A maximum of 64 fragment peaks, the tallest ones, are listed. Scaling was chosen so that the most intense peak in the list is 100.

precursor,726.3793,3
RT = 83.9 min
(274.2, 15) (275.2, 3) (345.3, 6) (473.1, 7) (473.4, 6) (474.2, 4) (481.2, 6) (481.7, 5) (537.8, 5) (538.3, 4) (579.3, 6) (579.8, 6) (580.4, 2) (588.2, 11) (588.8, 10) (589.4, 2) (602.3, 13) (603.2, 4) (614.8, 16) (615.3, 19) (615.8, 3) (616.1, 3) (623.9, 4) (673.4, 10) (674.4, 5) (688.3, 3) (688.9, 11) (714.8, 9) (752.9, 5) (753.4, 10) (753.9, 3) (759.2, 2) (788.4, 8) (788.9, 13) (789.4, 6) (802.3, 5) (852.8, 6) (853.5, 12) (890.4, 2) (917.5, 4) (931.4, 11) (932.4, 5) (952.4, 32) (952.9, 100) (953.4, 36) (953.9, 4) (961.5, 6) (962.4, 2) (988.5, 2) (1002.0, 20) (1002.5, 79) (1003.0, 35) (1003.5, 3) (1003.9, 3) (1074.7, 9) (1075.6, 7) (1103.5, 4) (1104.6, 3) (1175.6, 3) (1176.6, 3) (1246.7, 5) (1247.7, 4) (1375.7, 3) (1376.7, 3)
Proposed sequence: [+304.2071]-IDIEDALTAEEAEQAVR
P(correct): 99%
Lower-ranked matches: none
Formula: C86[13C]7H154N22[15N]2O35
Explained intensity: 59%
Source protein: Nicotinate-nucleotide--dimethylbenzimidazole phosphoribosyltransferase (cobT, A0A291Q6R8)
Residues: 142-158
Order not fixed by the main ion series: I1-D5
Fragment matches: {"y2": 274.2, "y3": 345.3, "y4": 473.4, "b8-H2O++": 579.3, "b8++": 588.2, "y5": 602.3, "y5 13C": 603.2, "b9-H2O++": 614.8, "b9++": 623.9, "y6": 673.4, "y6 13C": 674.4, "b11++": 753.4, "b12++": 788.9, "y7": 802.3, "b5": 890.4, "y8": 931.4, "y8 13C": 932.4, "b15++": 952.9, "b6": 961.5, "b6 13C": 962.4, "b16++": 1002.0, "y9": 1002.5, "b7": 1074.7, "b7 13C": 1075.6, "y10": 1103.5, "y10 13C": 1104.6, "b8": 1175.6, "b9": 1246.7, "b9 13C": 1247.7, "b10": 1375.7}

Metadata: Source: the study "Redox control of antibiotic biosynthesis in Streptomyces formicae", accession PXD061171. The specimen is from Streptomyces formicae. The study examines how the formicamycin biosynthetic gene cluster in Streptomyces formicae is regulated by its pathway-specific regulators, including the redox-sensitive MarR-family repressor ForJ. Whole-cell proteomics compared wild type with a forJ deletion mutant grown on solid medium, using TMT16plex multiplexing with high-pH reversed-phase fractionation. Recorded for this sample: material: whole-cell biomass; medium: SFM agar; time: 5 days growth. Proteolysis was carried out with trypsin. Recorded with CID fragmentation (instrument: Orbitrap Eclipse). Fragment m/z values are accurate only to about 0.5.